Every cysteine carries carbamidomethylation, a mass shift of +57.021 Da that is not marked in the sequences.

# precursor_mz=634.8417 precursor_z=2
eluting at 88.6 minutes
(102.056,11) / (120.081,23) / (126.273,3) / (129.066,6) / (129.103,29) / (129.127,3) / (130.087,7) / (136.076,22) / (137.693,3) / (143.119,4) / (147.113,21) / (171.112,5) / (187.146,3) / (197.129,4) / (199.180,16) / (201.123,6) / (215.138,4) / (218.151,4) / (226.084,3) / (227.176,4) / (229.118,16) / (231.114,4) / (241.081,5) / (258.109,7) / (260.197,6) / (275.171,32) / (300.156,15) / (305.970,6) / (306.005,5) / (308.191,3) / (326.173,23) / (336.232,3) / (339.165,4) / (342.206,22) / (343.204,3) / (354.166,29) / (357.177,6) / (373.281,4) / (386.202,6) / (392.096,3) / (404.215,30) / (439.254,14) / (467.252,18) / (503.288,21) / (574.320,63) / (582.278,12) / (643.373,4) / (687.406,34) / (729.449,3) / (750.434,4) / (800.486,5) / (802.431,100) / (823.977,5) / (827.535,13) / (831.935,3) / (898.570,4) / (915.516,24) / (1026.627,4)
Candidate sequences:
- [Gln->pyro-Glu]-QEIIDIAVEGAK (99%)
Chemical formula: C56H93N13O20; Mass error: +2.3 ppm; Species: Clostridioides difficile; Order not fixed by the main ion series: Q1-E2
Annotation: 147.113 -> y_1+, 218.151 -> y_2+, 275.171 -> y_3+, 404.215 -> y_4+, 503.288 -> y_5+, 574.320 -> y_6+, 687.406 -> y_7+, 802.431 -> y_8+, 915.516 -> y_9+, 241.081 -> b_2+, 354.166 -> b_3+, 467.252 -> b_4+, 582.278 -> b_5+, 129.103 -> y_1-H2O+, 130.087 -> y_1-NH3+, 201.123 -> y_2-NH3+, 386.202 -> y_4-H2O+, 326.173 -> a_3+, 439.254 -> a_4+, 129.066 -> int GA, 143.119 -> int AV-CO, 171.112 -> int AV, 199.180 -> int II-CO, 227.176 -> int II, 229.118 -> int ID, 258.109 -> int EGA, 300.156 -> int DIA, 342.206 -> int IID, 357.177 -> int AVEG, 102.056 -> imm. E

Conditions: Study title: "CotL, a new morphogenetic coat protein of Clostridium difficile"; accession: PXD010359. Sample from Clostridioides difficile 630. The protease used was trypsin. These are HCD spectra acquired on Q Exactive HF.